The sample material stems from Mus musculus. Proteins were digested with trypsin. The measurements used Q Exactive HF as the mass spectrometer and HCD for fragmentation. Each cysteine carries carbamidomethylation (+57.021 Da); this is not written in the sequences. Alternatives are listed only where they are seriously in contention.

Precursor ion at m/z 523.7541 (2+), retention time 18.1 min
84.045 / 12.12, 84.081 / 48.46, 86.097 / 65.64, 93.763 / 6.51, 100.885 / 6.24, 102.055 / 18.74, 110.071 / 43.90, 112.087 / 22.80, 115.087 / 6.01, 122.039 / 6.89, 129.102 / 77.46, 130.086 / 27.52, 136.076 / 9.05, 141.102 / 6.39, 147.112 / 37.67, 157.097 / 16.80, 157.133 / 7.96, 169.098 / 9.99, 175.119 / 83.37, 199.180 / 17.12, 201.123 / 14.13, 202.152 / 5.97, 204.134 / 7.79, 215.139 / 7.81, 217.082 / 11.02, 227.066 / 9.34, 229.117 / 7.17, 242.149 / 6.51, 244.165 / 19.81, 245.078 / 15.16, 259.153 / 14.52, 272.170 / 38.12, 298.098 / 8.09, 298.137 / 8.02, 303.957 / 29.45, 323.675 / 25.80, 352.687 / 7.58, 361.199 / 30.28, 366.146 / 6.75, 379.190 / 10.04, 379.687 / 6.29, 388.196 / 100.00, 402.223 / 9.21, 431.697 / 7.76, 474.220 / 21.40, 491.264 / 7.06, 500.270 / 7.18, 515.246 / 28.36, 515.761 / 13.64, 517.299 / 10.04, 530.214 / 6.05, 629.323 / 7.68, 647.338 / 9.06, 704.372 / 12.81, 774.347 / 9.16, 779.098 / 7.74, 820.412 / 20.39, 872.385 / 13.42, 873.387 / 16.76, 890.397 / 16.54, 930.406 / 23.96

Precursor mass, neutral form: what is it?
Taking the proton mass 1.00728 off the m/z and then multiplying by 2 gives 1045.494 Da.

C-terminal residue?
R = arginine.

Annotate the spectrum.
84.045 imm E-H2O | 102.055 imm E | 112.087 imm R-NH3 | 129.102 a2 | 157.097 b2 | 175.119 y1 | 217.082 DE-CO internal | 227.066 DE-H2O internal | 245.078 DE internal | 323.675 y4^2+ | 379.190 y5-H2O^2+ | 379.687 y5-NH3^2+ | 388.196 y5^2+ | 474.220 y7^2+ | 500.270 y3-NH3 | 515.246 p-NH3^2+ | 517.299 y3 | 530.214 b5 | 872.385 b7 | 873.387 y6-NH3 | 930.406 y7-NH3

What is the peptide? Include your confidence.
VGDEEWRR
Probability: 0.98

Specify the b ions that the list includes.
b2, b5 and b7.